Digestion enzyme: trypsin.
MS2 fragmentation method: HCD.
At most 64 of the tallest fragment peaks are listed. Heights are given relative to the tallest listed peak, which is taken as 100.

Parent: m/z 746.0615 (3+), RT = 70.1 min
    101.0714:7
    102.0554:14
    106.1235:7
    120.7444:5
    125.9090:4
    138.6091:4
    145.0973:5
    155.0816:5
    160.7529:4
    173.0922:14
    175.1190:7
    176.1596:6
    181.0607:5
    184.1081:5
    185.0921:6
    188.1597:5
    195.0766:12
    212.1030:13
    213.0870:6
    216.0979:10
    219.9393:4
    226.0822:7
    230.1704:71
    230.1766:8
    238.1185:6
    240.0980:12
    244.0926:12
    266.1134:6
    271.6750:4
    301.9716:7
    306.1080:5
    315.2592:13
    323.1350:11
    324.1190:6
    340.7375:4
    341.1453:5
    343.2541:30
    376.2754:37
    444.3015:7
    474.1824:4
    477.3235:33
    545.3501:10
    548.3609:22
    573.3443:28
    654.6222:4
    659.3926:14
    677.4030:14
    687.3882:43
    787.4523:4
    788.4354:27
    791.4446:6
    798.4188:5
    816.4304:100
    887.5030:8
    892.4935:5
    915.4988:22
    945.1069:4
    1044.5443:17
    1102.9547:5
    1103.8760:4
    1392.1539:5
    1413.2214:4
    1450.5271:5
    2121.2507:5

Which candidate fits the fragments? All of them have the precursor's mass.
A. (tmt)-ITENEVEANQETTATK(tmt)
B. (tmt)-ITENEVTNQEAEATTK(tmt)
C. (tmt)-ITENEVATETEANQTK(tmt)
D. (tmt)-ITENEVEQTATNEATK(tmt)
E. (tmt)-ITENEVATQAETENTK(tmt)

D. Matched b and y ion counts: 10 for A, 8 for B, 8 for C, 13 for D and 8 for E.

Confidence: 0.99
Assigned peaks:
y1 376.2754
y2 477.3235
y3 548.3609
y4 677.4030
y5 791.4446
y6 892.4935
b1 343.2541
b2 444.3015
b3 573.3443
b4 687.3882
b5 816.4304
b6 915.4988
b7 1044.5443
y4-H2O 659.3926
b5-H2O 798.4188
a1 315.2592
a3 545.3501
a5 788.4354
a6 887.5030
internal TA-CO 145.0973
internal TA-H2O 155.0816
internal TA 173.0922
internal TN 216.0979
internal EN-H2O 226.0822
internal EN 244.0926
internal TENE 474.1824
imm(Q) 101.0714
imm(E) 102.0554
whole tag 230.1704